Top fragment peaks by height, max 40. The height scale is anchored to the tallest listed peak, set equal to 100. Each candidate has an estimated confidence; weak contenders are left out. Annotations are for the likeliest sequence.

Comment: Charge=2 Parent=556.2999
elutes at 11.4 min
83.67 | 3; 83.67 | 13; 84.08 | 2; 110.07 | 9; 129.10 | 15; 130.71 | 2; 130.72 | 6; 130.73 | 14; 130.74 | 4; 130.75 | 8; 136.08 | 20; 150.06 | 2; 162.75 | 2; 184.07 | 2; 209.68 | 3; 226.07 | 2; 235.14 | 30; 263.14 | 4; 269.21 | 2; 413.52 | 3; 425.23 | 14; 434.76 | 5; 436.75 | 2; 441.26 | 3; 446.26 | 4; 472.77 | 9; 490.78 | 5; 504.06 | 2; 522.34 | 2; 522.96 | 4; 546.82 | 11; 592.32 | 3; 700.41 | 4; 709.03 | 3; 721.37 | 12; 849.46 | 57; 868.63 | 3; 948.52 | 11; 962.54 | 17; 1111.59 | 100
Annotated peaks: immonium K-17 = 84.08 | immonium Y = 136.08 | y1 = 150.06 | a2 = 235.14 | b2 = 263.14 | y7(2+) = 425.23 | b7(2+) = 446.26 | b8-18(2+) = 472.77 | y5 = 592.32 | y6 = 721.37 | y7 = 849.46 | y8 = 948.52 | b8 = 962.54 | prec = 1111.59
Plausible peptides:
1. YVKERSKAM: 0.99
Calculated monoisotopic mass: 1110.5856 Da
Share of listed intensity explained: 68%
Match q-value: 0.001
Protein's organism: Homo sapiens
Neutral mass: 1110.585 Da
Order not shown by the fragments: R5-K7

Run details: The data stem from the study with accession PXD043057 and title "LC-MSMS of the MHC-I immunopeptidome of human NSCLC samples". The sample under study is from Homo sapiens. Proteogenomic study of the MHC class I immunopeptidome of primary non-small cell lung cancer tumors, using sample-specific RNA-seq databases to identify MHC I-associated peptides and classify them as mutated or unmutated tumor antigens. All runs are tumor samples from individual patients, some injected twice, with no treatment or control groups. Conditions of this sample: material: lung tumor tissue; clinical group: non-small cell lung carcinoma; extract: MHC class I immunoprecipitation (W6/32), eluted peptides. Enzyme field: none; sample not digested. For these measurements the instrument was orbitrap.